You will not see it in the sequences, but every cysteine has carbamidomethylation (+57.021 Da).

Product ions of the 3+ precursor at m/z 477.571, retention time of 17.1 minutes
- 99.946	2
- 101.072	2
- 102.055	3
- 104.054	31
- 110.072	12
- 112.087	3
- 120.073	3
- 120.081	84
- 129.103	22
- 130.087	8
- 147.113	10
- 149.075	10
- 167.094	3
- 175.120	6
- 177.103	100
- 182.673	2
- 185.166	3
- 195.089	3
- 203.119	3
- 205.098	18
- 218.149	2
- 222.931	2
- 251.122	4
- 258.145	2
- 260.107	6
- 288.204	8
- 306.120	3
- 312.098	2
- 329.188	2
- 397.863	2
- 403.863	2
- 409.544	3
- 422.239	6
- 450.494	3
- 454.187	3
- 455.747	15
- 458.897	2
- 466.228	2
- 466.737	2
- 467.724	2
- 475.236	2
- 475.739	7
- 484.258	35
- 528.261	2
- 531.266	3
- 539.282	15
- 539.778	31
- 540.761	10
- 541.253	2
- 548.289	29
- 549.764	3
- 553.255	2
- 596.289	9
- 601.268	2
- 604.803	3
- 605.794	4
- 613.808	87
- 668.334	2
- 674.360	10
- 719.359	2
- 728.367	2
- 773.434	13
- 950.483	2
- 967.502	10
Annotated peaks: y1 = 147.113, y5 = 674.360, y6 = 773.434, y7++ = 455.747, y8 = 967.502, y8++ = 484.258, y9++ = 548.289, y10++ = 613.808, y10+++ = 409.544, b2 = 205.098, y1-H2O = 129.103, y1-NH3 = 130.087, y2-H2O = 258.145, y8-NH3 = 950.483, y9-H2O++ = 539.282, y9-NH3++ = 539.778, y10-H2O++ = 604.803, a2 = 177.103, internal-GH-CO = 167.094, internal-GH = 195.089, internal-MQ = 260.107, internal-MQGH = 454.187, immonium Q = 101.072, immonium E = 102.055, immonium M = 104.054, immonium H = 110.072, immonium R-NH3 = 112.087, immonium F = 120.081
Peptide call: GFMQGHVNRQEK - firm
Modified residues: none; Formula: C60H95N21O18S; Explained intensity: 82%; Cleavages seen: 7 of 11; Neutral mass: 1429.691 Da; Residues whose order the peaks leave open: G1-F2, N8-E11

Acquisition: The origin of the sample is Homo sapiens. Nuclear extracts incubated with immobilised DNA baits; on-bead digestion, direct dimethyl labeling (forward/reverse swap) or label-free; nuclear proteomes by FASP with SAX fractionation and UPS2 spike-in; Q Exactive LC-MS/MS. Experimental condition: treatment: SP1 motif DNA; method: label-free; reduction/alkylation: TCEP and MMTS. The digesting enzyme was trypsin. The technique used to fragment the peptides was HCD.